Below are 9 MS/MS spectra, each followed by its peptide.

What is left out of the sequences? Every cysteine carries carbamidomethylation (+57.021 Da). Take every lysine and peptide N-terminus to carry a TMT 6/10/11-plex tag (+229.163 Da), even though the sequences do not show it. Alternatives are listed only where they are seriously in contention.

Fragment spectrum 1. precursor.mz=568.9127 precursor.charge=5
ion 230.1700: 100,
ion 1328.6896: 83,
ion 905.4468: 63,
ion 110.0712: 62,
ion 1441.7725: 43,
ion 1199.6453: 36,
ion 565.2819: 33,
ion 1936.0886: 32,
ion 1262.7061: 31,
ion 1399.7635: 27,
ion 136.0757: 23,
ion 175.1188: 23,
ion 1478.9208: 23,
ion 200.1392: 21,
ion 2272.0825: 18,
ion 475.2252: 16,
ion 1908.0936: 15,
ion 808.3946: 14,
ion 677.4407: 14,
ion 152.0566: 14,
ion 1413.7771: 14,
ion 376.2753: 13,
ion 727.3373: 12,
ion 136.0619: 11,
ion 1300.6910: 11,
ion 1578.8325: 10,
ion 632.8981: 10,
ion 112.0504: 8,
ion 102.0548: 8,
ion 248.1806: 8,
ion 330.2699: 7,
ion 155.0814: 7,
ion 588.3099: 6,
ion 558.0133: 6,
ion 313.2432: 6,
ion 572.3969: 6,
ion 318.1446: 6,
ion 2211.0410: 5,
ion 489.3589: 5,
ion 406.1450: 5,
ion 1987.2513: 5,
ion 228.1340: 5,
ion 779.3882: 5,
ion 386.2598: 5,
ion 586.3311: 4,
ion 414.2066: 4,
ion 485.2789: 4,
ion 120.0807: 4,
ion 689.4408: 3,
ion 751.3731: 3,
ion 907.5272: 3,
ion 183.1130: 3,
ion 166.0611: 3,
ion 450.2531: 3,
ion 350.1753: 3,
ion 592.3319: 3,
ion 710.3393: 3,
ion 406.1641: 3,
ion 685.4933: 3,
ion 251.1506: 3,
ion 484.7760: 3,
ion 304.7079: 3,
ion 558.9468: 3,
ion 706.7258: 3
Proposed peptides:
1. YGDYNKEIHKPGYLANDR, 99%
Mods: only the fixed ones; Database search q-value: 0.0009; Neutral mass: 2839.527 Da; Residues whose order the peaks leave open: Y1-G2, Y4-K6, A15-D17
Fragment ions: 102.05 is imm. E | 110.07 is imm. H | 136.08 is imm. Y | 155.08 is int. PG | 175.12 is y1 | 230.17 is cleaved tag | 251.15 is int. IH | 318.14 is int. PGY | 450.25 is b2 | 475.23 is y4 | 565.28 is b3 | 588.31 is y5 | 710.34 is b4-H2O | 751.37 is y6 | 808.39 is y7 | 905.45 is y8 | 1199.65 is b6 | 1262.71 is y9 | 1300.69 is a7 | 1328.69 is b7 | 1399.76 is y10 | 1413.78 is a8 | 1441.77 is b8 | 1578.83 is b9 | 1908.09 is a10 | 1936.09 is b10

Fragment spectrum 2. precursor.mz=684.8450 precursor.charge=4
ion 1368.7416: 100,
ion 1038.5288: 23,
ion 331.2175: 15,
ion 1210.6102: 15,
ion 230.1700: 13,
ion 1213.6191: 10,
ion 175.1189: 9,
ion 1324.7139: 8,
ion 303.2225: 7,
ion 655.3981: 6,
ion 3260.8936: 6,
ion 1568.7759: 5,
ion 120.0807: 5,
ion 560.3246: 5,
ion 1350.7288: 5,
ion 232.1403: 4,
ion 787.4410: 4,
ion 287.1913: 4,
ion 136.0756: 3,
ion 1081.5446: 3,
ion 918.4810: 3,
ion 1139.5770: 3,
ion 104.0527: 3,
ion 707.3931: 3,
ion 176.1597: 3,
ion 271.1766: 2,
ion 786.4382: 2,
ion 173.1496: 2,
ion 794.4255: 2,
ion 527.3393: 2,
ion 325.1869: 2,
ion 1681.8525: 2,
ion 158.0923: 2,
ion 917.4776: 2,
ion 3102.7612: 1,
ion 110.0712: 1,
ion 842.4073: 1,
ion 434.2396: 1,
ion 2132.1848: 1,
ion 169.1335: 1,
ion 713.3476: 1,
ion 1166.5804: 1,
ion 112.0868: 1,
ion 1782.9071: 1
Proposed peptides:
1. TTQFSCTLGEKFEETTADGR, 90%
Mods: only the fixed ones; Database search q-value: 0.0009; Neutral mass: 2735.351 Da; Residues whose order the peaks leave open: T2-Q3, G9-D18
Fragment ions: 112.09 is imm. R-NH3 | 120.08 is imm. F | 158.09 is y1-NH3 | 175.12 is y1 | 230.17 is cleaved tag | 232.14 is y2 | 303.22 is a1 | 331.22 is b1 | 560.32 is b3 | 707.39 is b4 | 794.43 is b5 | 1568.78 is y12 | 1681.85 is y13 | 1782.91 is y14

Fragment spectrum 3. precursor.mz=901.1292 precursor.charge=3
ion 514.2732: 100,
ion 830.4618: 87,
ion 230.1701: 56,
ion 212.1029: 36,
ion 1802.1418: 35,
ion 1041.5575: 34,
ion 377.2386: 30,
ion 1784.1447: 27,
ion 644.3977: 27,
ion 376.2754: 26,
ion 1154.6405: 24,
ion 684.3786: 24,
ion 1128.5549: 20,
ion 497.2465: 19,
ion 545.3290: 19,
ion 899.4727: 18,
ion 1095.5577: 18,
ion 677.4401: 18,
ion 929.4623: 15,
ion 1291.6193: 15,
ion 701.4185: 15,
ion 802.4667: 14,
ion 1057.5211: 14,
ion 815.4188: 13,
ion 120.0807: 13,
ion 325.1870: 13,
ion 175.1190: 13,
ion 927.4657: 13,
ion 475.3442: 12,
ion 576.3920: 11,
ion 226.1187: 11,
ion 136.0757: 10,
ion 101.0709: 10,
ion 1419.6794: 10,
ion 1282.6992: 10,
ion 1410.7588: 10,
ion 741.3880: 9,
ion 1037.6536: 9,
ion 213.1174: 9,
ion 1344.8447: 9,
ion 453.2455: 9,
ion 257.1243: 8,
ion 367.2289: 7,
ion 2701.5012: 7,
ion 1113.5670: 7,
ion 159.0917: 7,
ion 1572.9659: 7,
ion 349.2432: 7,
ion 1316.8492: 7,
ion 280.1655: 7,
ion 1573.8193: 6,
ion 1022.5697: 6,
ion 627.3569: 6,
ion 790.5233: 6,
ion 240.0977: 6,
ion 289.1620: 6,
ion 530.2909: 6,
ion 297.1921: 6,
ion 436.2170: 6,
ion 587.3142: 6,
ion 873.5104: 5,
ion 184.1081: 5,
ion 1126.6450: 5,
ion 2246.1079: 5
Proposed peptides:
1. FPAVGEPNIQQYAQNMGLPQNR, 99%
Mods: only the fixed ones; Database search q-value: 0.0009; Neutral mass: 2700.366 Da; Residues whose order the peaks leave open: P2-A3, P7-N8, P19-Q20
Fragment ions: 101.07 is imm. Q | 120.08 is imm. F | 136.08 is imm. Y | 175.12 is y1 | 184.11 is int. PN-CO | 212.10 is int. PN | 226.12 is int. PQ | 230.17 is cleaved tag | 257.12 is int. QQ | 289.16 is y2 | 325.19 is int. PNI | 349.24 is a1 | 377.24 is b1 | 453.25 is int. PNIQ | 497.25 is y4-NH3 | 514.27 is y4 | 545.33 is b3 | 627.36 is y5 | 644.40 is b4 | 684.38 is y6 | 701.42 is b5 | 802.47 is a6 | 815.42 is y7 | 830.46 is b6 | 929.46 is y8 | 1041.56 is b8 | 1057.52 is y9 | 1126.65 is a9 | 1128.55 is y10 | 1154.64 is b9 | 1282.70 is b10 | 1291.62 is y11 | 1410.76 is b11 | 1419.68 is y12 | 1573.82 is b12

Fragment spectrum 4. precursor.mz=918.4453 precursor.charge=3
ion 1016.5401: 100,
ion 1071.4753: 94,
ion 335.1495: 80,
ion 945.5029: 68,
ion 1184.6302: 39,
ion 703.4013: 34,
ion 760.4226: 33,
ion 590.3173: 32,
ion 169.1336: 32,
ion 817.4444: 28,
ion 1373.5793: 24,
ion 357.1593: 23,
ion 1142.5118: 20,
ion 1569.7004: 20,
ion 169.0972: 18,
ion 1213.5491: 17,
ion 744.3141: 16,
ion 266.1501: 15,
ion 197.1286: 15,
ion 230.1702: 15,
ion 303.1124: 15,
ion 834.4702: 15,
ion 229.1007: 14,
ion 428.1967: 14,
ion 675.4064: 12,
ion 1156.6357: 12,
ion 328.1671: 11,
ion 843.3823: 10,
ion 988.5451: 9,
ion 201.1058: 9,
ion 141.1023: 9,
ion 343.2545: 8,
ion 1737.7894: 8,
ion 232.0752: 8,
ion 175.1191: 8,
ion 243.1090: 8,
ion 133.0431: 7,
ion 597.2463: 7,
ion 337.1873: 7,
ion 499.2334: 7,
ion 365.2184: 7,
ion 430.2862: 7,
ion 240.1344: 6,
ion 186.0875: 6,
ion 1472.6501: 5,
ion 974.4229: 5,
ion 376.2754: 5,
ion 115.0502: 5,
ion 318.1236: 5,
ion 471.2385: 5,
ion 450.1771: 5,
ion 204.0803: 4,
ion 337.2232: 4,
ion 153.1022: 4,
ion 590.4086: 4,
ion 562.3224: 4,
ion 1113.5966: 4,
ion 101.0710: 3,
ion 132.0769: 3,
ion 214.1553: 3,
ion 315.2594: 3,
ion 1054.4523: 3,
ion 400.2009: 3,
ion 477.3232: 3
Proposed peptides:
1. LSCIGGQAPAPVCAAPMVFFDCR, 99%
Mods: only the fixed ones; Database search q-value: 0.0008; Neutral mass: 2752.314 Da; Residues whose order the peaks leave open: none
Fragment ions: 101.07 is imm. Q | 115.05 is int. GG | 133.04 is imm. C(cam) | 141.10 is int. AP-CO | 169.10 is int. AP | 169.13 is int. PV-CO | 175.12 is y1 | 186.09 is int. GQ | 197.13 is int. PV | 201.11 is int. PM-CO | 204.08 is int. CA-CO | 229.10 is int. PM | 230.17 is cleaved tag | 232.08 is int. CA | 240.13 is int. APA | 243.11 is int. GGQ | 266.15 is int. PAP | 303.11 is int. CAA | 315.26 is a1 | 318.12 is y2-NH3 | 328.17 is int. PMV | 335.15 is y2 | 337.19 is int. APAP | 343.25 is b1 | 357.16 is int. PVC | 365.22 is int. PAPV | 428.20 is int. APVC | 430.29 is b2 | 450.18 is y3 | 499.23 is int. PVCAA | 562.32 is a3 | 590.32 is b3 | 597.25 is y4 | 675.41 is a4 | 703.40 is b4 | 744.31 is y5 | 760.42 is b5 | 817.44 is b6 | 843.38 is y6 | 945.50 is b7 | 974.42 is y7 | 988.55 is a8 | 1016.54 is b8 | 1054.45 is y8-NH3 | 1071.48 is y8 | 1113.60 is b9 | 1142.51 is y9 | 1156.64 is a10 | 1184.63 is b10 | 1213.55 is y10 | 1373.58 is y11 | 1472.65 is y12 | 1569.70 is y13 | 1737.79 is y15

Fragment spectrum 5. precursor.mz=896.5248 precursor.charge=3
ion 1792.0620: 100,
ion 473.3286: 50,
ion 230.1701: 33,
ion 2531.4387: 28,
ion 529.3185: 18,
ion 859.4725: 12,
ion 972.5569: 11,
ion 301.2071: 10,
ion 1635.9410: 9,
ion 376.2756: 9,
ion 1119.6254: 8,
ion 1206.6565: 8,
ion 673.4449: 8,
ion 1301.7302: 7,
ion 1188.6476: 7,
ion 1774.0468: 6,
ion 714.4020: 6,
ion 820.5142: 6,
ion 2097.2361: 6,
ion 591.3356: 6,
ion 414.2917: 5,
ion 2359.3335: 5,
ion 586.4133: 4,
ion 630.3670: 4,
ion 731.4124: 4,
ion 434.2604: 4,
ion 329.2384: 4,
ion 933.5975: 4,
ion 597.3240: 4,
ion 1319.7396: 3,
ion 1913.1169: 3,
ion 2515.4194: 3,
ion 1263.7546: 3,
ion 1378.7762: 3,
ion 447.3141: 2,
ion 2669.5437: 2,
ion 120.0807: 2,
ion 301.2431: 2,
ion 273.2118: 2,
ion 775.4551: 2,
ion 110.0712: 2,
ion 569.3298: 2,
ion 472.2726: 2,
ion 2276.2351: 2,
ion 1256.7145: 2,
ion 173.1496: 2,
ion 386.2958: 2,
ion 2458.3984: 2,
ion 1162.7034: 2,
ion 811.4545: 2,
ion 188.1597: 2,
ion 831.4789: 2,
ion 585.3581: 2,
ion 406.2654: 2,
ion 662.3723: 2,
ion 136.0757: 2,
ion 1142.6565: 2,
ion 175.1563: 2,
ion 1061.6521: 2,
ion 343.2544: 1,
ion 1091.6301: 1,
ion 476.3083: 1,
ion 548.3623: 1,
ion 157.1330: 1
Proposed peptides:
1. VFDAIMNFKKEETAK, 90%
Mods: only the fixed ones; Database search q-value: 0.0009; Neutral mass: 2686.553 Da; Residues whose order the peaks leave open: M6-E12
Fragment ions: 120.08 is imm. F | 230.17 is cleaved tag | 301.24 is a1 | 329.24 is b1 | 376.28 is y1 | 447.31 is y2 | 476.31 is b2 | 548.36 is y3 | 591.34 is b3 | 662.37 is b4 | 775.46 is b5 | 1913.12 is y10 | 2097.24 is y12 | 2359.33 is y14

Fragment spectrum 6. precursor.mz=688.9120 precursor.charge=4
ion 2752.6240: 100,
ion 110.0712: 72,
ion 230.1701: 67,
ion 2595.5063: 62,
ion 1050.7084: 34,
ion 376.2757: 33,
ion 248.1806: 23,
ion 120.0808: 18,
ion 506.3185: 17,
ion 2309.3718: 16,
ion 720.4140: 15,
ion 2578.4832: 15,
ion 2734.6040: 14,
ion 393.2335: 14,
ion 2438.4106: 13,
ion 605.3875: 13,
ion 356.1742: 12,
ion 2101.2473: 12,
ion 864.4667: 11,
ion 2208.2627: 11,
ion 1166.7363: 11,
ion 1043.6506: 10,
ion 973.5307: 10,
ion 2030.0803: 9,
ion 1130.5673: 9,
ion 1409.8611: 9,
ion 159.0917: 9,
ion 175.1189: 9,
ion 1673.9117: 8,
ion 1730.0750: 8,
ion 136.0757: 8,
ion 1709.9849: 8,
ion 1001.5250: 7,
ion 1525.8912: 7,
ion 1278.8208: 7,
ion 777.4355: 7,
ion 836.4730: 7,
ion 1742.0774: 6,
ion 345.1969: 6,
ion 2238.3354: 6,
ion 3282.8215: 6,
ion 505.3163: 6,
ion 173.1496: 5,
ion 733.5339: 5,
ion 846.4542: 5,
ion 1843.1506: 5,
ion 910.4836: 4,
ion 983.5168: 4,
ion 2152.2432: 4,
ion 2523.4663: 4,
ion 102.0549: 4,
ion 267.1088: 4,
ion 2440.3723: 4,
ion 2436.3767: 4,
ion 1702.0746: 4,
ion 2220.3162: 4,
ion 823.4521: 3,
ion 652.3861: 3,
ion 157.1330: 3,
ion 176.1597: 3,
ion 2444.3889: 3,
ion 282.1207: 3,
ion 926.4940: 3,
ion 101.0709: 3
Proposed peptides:
1. DLIKDLKSELSGNFEK, 90%
Mods: only the fixed ones; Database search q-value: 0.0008; Neutral mass: 2751.619 Da; Residues whose order the peaks leave open: L2-D5, L6-E9, G12-N13
Fragment ions: 102.05 is imm. E | 120.08 is imm. F | 230.17 is cleaved tag | 345.20 is b1 | 376.28 is y1 | 505.32 is y2 | 652.39 is y3 | 823.45 is y5 | 910.48 is y6 | 1043.65 is b5 | 1702.07 is a9 | 1709.98 is y11 | 1730.08 is b9 | 1843.15 is b10 | 2101.25 is b13 | 2752.62 is precursor

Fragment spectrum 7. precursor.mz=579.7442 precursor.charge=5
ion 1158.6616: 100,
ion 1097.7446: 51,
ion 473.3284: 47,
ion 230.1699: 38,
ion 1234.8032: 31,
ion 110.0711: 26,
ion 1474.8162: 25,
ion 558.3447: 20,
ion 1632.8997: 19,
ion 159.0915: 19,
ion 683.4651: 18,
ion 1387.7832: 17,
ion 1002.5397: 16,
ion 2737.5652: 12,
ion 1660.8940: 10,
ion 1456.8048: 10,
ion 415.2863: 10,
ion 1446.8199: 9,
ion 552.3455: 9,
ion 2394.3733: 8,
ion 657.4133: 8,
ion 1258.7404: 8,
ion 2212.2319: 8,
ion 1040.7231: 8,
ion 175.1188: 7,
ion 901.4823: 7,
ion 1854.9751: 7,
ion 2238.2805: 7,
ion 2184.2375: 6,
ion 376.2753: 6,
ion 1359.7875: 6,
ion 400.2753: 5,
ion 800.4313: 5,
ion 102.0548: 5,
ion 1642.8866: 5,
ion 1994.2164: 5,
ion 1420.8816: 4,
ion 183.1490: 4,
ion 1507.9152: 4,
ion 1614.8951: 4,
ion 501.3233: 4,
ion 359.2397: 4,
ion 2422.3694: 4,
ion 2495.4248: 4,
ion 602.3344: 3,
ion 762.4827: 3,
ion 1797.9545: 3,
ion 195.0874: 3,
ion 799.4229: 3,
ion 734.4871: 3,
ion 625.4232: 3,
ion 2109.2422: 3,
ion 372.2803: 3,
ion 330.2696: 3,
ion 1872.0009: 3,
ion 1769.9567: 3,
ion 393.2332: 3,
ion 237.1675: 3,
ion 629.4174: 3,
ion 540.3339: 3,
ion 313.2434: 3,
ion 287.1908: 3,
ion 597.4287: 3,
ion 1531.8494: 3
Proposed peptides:
1. GITGVEDKESWHGKPLPK, 99%
Mods: only the fixed ones; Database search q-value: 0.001; Neutral mass: 2893.685 Da; Residues whose order the peaks leave open: P15-L16
Fragment ions: 102.05 is imm. E | 110.07 is imm. H | 159.09 is imm. W | 195.09 is int. HG | 230.17 is cleaved tag | 237.17 is y2^2+ | 287.19 is b1 | 372.28 is a2 | 376.28 is y1 | 400.28 is b2 | 415.29 is int. GK | 473.33 is y2 | 501.32 is b3 | 540.33 is b4-H2O | 552.35 is int. HGK | 558.34 is b4 | 602.33 is int. EDK | 625.42 is int. GKPL | 629.42 is a5 | 657.41 is b5 | 683.47 is y4 | 901.48 is b7 | 1040.72 is y5 | 1097.74 is y6 | 1234.80 is y7 | 1258.74 is b8 | 1359.79 is a9 | 1387.78 is b9 | 1420.88 is y8 | 1446.82 is a10 | 1456.80 is b10-H2O | 1474.82 is b10 | 1507.92 is y9 | 1632.90 is a11 | 1642.89 is b11-H2O | 1660.89 is b11 | 1769.96 is a12 | 1797.95 is b12 | 1854.98 is b13 | 1994.22 is y11 | 2109.24 is y12 | 2184.24 is a14 | 2212.23 is b14 | 2238.28 is y13 | 2394.37 is y15 | 2422.37 is b16 | 2495.42 is y16

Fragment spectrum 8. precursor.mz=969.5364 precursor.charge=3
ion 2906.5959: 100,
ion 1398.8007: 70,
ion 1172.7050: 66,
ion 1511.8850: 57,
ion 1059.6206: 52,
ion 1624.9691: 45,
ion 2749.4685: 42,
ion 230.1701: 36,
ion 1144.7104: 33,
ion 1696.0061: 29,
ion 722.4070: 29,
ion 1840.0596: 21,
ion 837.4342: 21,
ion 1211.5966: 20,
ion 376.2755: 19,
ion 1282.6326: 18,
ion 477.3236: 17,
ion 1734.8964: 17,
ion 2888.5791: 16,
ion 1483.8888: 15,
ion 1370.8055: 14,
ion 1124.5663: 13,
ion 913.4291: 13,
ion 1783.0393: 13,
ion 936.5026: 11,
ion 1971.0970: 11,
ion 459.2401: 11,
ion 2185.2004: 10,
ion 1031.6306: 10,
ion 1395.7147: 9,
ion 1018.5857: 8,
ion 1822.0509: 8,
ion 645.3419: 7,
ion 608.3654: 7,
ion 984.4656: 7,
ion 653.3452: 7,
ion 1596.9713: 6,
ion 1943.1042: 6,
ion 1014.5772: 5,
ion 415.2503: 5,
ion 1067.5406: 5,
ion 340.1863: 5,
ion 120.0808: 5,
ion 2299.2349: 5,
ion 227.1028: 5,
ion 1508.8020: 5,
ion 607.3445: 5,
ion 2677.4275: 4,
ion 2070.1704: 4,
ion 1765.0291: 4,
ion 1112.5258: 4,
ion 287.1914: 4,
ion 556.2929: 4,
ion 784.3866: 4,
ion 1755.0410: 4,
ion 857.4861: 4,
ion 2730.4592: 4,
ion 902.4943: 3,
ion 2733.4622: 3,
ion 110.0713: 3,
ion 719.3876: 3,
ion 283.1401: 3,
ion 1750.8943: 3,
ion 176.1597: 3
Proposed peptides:
1. GQTEGKIPELLASGMVDNMTK, 99%
Mods: only the fixed ones; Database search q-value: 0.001; Neutral mass: 2905.587 Da; Residues whose order the peaks leave open: T3-E4, G5-K6, P8-E9
Fragment ions: 227.10 is int. PE | 230.17 is cleaved tag | 287.19 is b1 | 340.19 is int. IPE | 376.28 is y1 | 415.25 is b2 | 477.32 is y2 | 608.37 is y3 | 645.34 is b4 | 722.41 is y4 | 837.43 is y5 | 936.50 is y6 | 1031.63 is a6 | 1059.62 is b6 | 1067.54 is y7 | 1124.57 is y8 | 1144.71 is a7 | 1172.71 is b7 | 1211.60 is y9 | 1282.63 is y10 | 1370.81 is a9 | 1395.71 is y11 | 1398.80 is b9 | 1483.89 is a10 | 1508.80 is y12 | 1511.89 is b10 | 1596.97 is a11 | 1624.97 is b11 | 1696.01 is b12 | 1734.90 is y14 | 1755.04 is a13 | 1765.03 is b13-H2O | 1783.04 is b13 | 1822.05 is b14-H2O | 1840.06 is b14 | 1943.10 is a15 | 1971.10 is b15 | 2070.17 is b16 | 2185.20 is b17 | 2299.23 is b18 | 2906.60 is precursor

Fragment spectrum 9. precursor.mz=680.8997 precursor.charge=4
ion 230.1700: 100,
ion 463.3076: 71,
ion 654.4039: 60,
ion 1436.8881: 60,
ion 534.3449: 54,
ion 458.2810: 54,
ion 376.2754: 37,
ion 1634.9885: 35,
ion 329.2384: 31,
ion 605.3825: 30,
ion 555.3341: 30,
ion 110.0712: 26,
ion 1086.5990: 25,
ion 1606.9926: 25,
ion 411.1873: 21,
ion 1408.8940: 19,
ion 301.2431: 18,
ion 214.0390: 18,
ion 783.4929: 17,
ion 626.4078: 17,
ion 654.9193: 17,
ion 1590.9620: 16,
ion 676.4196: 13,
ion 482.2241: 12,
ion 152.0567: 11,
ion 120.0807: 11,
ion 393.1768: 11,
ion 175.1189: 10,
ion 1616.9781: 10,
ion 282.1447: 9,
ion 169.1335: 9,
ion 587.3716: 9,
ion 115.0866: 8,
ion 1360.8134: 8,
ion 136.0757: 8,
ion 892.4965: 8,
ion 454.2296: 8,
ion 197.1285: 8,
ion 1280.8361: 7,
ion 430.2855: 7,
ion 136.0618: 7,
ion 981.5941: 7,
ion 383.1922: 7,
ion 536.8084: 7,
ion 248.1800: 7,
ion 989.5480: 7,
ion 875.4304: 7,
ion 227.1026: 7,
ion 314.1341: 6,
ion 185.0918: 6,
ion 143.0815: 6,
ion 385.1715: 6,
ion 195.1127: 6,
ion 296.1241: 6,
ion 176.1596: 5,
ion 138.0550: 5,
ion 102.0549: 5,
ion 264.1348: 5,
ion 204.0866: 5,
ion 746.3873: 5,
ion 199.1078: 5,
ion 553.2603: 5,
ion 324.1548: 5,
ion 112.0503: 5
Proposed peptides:
1. VEPVPVTKQPTPPSEAAASK, 99%
Mods: only the fixed ones; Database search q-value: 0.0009; Neutral mass: 2719.570 Da; Residues whose order the peaks leave open: P5-K8, P10-T11, S14-E15
Fragment ions: 102.05 is imm. E | 115.09 is int. AA-CO | 143.08 is int. AA | 169.13 is int. PV-CO | 185.09 is int. PS | 195.11 is int. PP | 197.13 is int. PV | 199.11 is int. PT | 227.10 is int. EP | 230.17 is cleaved tag | 264.13 is int. PPS-H2O | 282.14 is int. PPS | 296.12 is int. PSE-H2O | 301.24 is a1 | 314.13 is int. PSE | 329.24 is b1 | 376.28 is y1 | 383.19 is int. TPPS | 385.17 is int. PSEA | 411.19 is int. PPSE | 430.29 is a2 | 458.28 is b2 | 463.31 is y2 | 482.22 is int. PPSEA | 534.34 is y3 | 553.26 is int. PPSEAA | 555.33 is b3 | 587.37 is y4-H2O | 605.38 is y4 | 626.41 is a4 | 654.40 is b4 | 654.92 is b8^2+ | 676.42 is y5 | 783.49 is int. PVTKQ | 892.50 is y7 | 989.55 is y8 | 1086.60 is y9 | 1408.89 is a9 | 1436.89 is b9 | 1606.99 is a11 | 1616.98 is b11-H2O | 1634.99 is b11

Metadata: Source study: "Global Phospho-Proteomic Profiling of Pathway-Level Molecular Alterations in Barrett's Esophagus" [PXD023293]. Sample origin: Homo sapiens. The peptides result from digestion with trypsin. Instrument for these spectra: Q Exactive HF-X. The peak lists were processed by MaxQuant, which moves fragments of known charge to their 1+ m/z.